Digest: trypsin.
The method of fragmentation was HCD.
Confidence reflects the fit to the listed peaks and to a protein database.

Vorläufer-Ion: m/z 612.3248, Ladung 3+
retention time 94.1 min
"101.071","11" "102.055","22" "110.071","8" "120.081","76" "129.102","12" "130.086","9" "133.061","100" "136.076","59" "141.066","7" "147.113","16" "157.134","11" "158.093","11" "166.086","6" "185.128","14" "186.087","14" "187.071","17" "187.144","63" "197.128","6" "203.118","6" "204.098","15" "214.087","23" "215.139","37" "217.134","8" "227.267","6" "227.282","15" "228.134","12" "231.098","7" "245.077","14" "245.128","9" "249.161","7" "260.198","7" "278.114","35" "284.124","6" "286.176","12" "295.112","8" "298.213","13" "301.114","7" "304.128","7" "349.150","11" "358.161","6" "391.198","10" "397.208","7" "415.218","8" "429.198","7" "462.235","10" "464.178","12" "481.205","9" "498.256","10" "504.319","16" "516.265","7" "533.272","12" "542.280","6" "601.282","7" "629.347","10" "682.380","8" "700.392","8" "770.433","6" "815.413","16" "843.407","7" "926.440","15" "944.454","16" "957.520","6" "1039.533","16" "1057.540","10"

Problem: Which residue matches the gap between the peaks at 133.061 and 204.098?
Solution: Measured gap 71.037 versus residue mass 71.037: a match to alanine (A).

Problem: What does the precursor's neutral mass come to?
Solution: 1833.953 Da; that is (m/z − 1.00728) times 3.

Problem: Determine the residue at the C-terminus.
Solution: Asparagine [N].

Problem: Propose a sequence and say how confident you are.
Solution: TLATELADELLAIYNAN, very likely

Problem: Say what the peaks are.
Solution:
102.055  imm. E
133.061  y1
136.076  imm. Y
157.134  internal-LA-28
185.128  internal-LA
186.087  y2-18
187.071  y2-17
187.144  a2
197.128  b2-18
204.098  y2
215.139  b2
231.098  internal-TE
245.077  internal-DE
278.114  internal-YN
286.176  b3
298.213  internal-LLA
301.114  y3-17
349.150  internal-YNA
358.161  internal-DEL
391.198  internal-IYN
415.218  internal-LATE
429.198  internal-ELAD
462.235  internal-AIYN
464.178  y4-17
481.205  y4
498.256  b5-18
516.265  b5
629.347  b6
682.380  b7-18
700.392  b7
815.413  b8
926.440  b9-18
944.454  b9
1039.533  b10-18
1057.540  b10

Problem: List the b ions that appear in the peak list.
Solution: b2, b3, b5, b6, b7, b8, b9 and b10.